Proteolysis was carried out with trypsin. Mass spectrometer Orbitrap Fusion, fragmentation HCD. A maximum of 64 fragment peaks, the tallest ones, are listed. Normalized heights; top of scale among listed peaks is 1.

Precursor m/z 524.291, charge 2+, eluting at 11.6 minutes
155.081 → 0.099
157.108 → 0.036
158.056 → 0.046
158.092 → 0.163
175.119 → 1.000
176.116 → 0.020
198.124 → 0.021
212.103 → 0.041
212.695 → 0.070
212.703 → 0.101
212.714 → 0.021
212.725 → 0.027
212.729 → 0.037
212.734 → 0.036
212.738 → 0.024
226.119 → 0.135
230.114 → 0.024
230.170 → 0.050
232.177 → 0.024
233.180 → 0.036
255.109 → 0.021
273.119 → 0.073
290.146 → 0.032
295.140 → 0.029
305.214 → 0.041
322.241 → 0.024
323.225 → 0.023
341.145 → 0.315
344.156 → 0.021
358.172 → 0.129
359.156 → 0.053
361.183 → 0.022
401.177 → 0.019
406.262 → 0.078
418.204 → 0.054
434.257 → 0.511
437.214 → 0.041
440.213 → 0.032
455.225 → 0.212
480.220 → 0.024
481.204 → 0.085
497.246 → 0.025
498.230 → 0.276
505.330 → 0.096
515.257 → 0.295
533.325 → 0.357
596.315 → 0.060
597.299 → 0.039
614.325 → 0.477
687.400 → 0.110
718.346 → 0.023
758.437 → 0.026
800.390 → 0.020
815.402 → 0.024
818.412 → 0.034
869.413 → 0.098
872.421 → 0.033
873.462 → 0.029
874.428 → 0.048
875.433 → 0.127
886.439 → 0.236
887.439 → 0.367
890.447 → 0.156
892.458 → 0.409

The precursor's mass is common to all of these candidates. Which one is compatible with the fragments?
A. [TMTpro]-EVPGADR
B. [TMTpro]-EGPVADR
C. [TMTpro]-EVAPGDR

Choice A ([TMTpro]-EVPGADR).

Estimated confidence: near certain
Peak annotations: internal-PG = 155.08; y1-H2O = 157.11; y1-NH3 = 158.09; y1 = 175.12; internal-PGA = 226.12; y2-NH3 = 273.12; y2 = 290.15; whole tag = 305.21; internal-PGAD = 341.15; y3-NH3 = 344.16; y3 = 361.18; y4-NH3 = 401.18; a1 = 406.26; y4 = 418.20; b1 = 434.26; y5-H2O = 497.25; y5-NH3 = 498.23; a2 = 505.33; y5 = 515.26; b2 = 533.33; y6-H2O = 596.32; y6-NH3 = 597.30; y6 = 614.33; b4 = 687.40; b5 = 758.44; b6 = 873.46